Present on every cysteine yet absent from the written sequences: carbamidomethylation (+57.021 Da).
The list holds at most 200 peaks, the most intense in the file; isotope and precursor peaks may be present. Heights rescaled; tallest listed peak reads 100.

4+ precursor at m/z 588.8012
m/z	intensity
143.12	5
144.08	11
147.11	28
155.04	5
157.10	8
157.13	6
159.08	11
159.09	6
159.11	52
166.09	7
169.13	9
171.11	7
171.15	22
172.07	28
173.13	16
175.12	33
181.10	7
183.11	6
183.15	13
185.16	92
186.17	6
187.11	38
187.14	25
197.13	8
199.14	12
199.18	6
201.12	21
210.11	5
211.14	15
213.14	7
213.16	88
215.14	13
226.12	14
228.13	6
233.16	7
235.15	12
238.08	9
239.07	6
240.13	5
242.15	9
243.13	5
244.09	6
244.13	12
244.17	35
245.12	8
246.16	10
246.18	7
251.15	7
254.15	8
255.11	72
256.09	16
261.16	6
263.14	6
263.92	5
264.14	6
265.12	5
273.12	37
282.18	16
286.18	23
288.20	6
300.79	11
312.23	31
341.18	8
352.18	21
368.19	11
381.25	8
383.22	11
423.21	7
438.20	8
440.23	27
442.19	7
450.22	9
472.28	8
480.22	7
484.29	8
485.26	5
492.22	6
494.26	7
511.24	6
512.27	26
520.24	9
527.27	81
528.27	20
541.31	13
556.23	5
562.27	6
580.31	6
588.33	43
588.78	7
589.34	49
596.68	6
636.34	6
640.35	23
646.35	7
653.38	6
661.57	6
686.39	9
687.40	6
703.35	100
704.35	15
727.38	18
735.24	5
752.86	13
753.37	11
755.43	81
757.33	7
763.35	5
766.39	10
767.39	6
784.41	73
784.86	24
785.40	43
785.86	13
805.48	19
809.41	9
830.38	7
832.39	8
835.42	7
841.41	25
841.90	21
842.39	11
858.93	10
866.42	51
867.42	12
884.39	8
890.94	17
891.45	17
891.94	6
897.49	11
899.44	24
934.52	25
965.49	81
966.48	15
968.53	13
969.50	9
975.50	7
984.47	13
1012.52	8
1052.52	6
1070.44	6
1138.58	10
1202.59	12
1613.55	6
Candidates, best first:
  NGTISVVLGGDHSM(ox)AIGSISGHAR (almost certain)
Modified residues: oxidation on M14
Elemental formula: C97H162N32O34S
Precursor mass error: +4.5 ppm
Matched intensity: 31%
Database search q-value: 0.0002
Protein's organism: Rattus norvegicus
Observed mass: 2351.176 Da
Residues the ladder does not order: N1-G2, I4-V6, G9-H12, S13-M14, G21-H22
Identified fragments: a2 (144.08), b2-NH3 (155.04), b2 (172.07), y1 (175.12), int LGG (228.13), int AIG (242.15), y7+++ (243.13), a3 (245.12), y2 (246.16), b3-H2O (255.11), b3-NH3 (256.09), y5++ (264.14), b3 (273.12), int SVV (286.18), int VVL (312.23), b4-H2O (368.19), y4-NH3 (423.21), y4 (440.23), y5 (527.27), y5 isotope (528.27), y6 (640.35), y7 (727.38), y8-H2O (766.39), y8-H2O isotope (767.39), y8 (784.41), y16++ (784.86), y8 isotope (785.40), y17-CH4SO++ (809.41), y17++ (841.41), y18++ (890.94), y18++ isotope (891.45), y18++ 2nd isotope (891.94), y9 (897.49), y10 (968.53), y12 (1202.59)

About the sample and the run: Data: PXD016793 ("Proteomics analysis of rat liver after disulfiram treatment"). Material from Rattus norvegicus was analysed. The sample: strain: Sprague-Dawley; material: liver; treatment: none (standard diet alone); dose: 0 mg/kg body weight; medium: standard diet; time: 12 weeks. Enzyme: trypsin. Acquisition details: instrument Q Exactive, fragmentation HCD.